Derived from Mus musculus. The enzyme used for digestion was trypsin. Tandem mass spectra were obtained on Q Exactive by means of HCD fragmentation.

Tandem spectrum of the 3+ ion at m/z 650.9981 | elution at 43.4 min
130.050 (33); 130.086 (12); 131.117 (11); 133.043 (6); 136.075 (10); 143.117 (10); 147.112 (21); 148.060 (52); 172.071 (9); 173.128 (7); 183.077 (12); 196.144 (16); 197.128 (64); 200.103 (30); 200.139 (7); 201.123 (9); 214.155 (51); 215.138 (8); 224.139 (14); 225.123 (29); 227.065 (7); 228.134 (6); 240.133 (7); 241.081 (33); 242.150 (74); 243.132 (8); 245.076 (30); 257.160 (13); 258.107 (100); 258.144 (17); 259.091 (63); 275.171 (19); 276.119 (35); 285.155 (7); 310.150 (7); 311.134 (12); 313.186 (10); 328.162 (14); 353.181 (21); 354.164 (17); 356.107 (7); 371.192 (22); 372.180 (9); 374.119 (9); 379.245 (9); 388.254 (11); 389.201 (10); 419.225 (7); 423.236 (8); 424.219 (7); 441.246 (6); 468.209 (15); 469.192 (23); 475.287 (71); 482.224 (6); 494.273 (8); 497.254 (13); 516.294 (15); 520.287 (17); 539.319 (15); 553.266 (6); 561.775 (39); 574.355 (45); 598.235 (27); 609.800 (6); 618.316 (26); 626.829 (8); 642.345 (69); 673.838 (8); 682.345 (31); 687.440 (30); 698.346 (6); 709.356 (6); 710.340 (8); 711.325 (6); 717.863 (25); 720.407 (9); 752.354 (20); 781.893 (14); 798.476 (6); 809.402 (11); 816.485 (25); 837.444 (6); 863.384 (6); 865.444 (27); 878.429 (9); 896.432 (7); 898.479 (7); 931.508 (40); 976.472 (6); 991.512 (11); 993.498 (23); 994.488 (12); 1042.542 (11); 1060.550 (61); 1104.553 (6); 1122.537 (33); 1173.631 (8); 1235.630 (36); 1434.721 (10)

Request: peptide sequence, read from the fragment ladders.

From precursor m/z 650.9981 and charge 3+, the neutral mass comes to 1949.972 Da.

From the C-terminus, the y series, with water plus one proton (19.018) as its origin:
y1 148.060: +129.042 = E
y2 276.119: +128.059 = Q
y3 389.201: +113.082 = L/I
Spacing between the final y ion and MH+: 1561.78 = an open gap

b ions, from the N-terminus, starting at a proton (1.007):
b? 379.245: +378.238 = an open gap
b? 494.273: +115.028 = D
b? 752.354: +258.081 = possibly E + E
b? 865.444: +113.090 = L/I
b? 993.498: +128.054 = Q
b? 1122.537: +129.039 = E
b? 1235.630: +113.093 = L/I
b? 1434.721: +199.091 = a gap that could be A + Q

Given the precursor mass, the b ion at 1434.721 and the y ion at 389.201 break bonds that are 128.07 apart: Q

Partial sequence: [378.238 Da]D[258.081 Da]LQEL[199.091 Da]QLQE. L stands for leucine or isoleucine, which have the same mass.

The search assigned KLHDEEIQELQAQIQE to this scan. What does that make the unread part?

378.238 Da is KLH, whose residues add up to 378.238.
258.081 Da is EE, whose residues add up to 258.085.
199.091 Da is QA, whose residues add up to 199.096.
Peptide mass: 1949.969 Da (calculated).

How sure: very strong, 99%
Fragment assignments: 130.05 y1-H2O | 148.06 y1 | 258.11 y2-H2O | 259.09 y2-NH3 | 276.12 y2 | 313.19 internal LQA | 328.16 internal QAQ | 356.11 internal DEE-H2O | 371.19 y3-H2O | 372.18 y3-NH3 | 374.12 internal DEE | 379.25 b3 | 389.20 y3 | 424.22 b7-H2O^2 | 441.25 internal LQAQ | 494.27 b4 | 497.25 b8^2 | 553.27 b9-NH3^2 | 561.78 b9^2 | 609.80 b10-NH3^2 | 618.32 b10^2 | 673.84 b11-NH3^2 | 682.35 b11^2 | 698.35 y6-H2O | 709.36 b12-NH3^2 | 717.86 b12^2 | 752.35 b6 | 781.89 b13^2 | 837.44 a7 | 865.44 b7 | 976.47 b8-NH3 | 993.50 b8 | 1122.54 b9 | 1235.63 b10 | 1434.72 b12